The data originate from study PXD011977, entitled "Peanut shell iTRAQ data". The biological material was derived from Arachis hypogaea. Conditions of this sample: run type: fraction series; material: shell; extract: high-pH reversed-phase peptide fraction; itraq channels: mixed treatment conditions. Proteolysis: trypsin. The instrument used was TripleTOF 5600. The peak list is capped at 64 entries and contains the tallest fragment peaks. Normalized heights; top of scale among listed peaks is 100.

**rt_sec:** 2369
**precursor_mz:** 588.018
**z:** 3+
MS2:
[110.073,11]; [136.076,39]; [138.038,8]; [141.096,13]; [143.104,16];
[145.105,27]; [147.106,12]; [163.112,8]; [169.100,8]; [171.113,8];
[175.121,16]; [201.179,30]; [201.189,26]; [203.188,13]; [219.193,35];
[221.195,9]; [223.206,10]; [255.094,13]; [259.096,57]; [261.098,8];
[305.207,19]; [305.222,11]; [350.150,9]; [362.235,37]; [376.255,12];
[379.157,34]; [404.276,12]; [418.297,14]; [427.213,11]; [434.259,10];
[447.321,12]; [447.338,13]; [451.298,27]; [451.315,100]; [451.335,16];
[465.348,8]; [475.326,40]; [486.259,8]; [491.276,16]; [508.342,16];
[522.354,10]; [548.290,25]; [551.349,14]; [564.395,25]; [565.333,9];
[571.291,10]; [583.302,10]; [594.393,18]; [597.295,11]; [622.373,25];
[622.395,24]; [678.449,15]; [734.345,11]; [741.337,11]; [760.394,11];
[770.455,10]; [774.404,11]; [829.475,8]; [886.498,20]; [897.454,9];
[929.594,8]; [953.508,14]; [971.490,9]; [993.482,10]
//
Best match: [+304.2054]-GLFFN[+0.9840]SLNLK[+304.2054] (strong)
Elemental formula: C69[13C]14H132N18[15N]2O21
Calculated mass: 1761.0286 Da
Source protein: Uncharacterized protein (DS421_19g657510, A0A6B9VAE2)
Residues: 746-755
Taxon: Arachis hypogaea
Neutral mass: 1761.032 Da
Fragment assignments: b1 = 362.235, a2 = 447.321, y1 = 451.315, b2 = 475.326, y2 = 564.395, a3 = 594.393, b3 = 622.395, y3 = 678.449, b6-H2O = 953.508